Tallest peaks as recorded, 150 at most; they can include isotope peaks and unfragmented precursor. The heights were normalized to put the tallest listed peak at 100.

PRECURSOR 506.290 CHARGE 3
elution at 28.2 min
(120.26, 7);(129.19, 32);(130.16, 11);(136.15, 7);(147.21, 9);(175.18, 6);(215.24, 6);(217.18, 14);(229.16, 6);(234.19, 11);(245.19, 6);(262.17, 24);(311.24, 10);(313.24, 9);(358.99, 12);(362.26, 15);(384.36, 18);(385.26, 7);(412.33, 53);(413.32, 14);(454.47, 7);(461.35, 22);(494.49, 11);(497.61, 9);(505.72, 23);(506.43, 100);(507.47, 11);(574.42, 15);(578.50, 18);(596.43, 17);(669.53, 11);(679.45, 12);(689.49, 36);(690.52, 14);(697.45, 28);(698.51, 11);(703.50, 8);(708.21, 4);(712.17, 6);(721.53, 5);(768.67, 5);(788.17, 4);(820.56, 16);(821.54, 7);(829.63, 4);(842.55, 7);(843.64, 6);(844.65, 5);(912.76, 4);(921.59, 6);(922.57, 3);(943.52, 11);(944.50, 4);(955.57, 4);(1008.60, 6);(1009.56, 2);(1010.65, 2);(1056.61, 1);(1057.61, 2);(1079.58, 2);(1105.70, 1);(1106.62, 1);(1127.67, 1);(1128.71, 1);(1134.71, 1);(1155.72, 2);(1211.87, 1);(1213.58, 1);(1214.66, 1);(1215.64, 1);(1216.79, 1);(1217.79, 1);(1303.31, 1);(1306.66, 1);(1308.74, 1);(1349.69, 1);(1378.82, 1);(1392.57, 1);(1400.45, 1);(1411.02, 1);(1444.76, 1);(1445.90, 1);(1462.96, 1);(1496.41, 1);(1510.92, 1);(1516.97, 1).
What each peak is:
* 147.21 = y1
* 234.19 = y2
* 362.26 = y3
* 461.35 = y4
* 574.42 = y5
* 689.49 = y6
* 820.56 = y7
* 921.59 = y8
* 1008.60 = y9
* 1105.70 = y10
* 454.47 = y13+++
* 313.24 = b3
* 412.33 = b4
* 596.43 = b6
* 697.45 = b7
* 943.52 = b9
* 1056.61 = b10
* 1155.72 = b11
* 578.50 = b11++
* 217.18 = y2-NH3
* 679.45 = b7-H2O
* 384.36 = a4
* 129.19 = a1 or y1-H2O
* 413.32 = b4 M+1
* 690.52 = y6 M+1
* 698.51 = b7 M+1
* 821.54 = y7 M+1
* 922.57 = y8 M+1
* 944.50 = b9 M+1
* 1009.56 = y9 M+1
Top candidate: RVGVPSTMDLVKSK
Match confidence: high, 99%
Modified residues: none
Molecular formula: C65H117N19O20S
Share of listed intensity explained: 55%
Measured neutral mass: 1515.848 Da

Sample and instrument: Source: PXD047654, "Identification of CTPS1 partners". Source organism: Homo sapiens. Recorded for this sample: strain: HEK293T; material: cells; extract: GFP-Trap immunoprecipitate, on-bead tryptic digest. Proteins were cut into peptides with trypsin. Fragmentation: HCD; instrument: Orbitrap Fusion. Fragments were measured at unit resolution, so match them within 0.5 m/z.